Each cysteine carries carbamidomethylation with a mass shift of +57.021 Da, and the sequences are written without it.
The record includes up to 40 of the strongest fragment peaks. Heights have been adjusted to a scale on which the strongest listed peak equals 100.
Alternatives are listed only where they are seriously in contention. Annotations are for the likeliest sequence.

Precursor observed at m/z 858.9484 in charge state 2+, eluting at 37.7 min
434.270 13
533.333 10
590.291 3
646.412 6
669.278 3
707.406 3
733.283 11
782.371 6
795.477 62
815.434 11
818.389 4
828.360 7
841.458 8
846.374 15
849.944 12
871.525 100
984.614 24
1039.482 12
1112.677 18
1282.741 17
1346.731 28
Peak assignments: 434.270: y4; 533.333: y5; 646.412: y6; 733.283: b7; 782.371: b8-CH4SO; 815.434: y15++; 828.360: b8-H2O; 846.374: b8; 849.944: precursor-H2O++; 871.525: y8; 984.614: y9; 1112.677: y10; 1282.741: y12-CH4SO; 1346.731: y12
Leading candidate: SPDASM[Oxidation]QLPQIVSSLK (0.99)
Modifications: oxidation on M6
Molecular formula: C73H125N19O26S
Calculated mass: 1715.8764 Da
Bonds covered: 8 of 15
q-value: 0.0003

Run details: The sample derives from Arabidopsis thaliana. The sample was digested using trypsin. Tandem mass spectra were obtained on Q Exactive.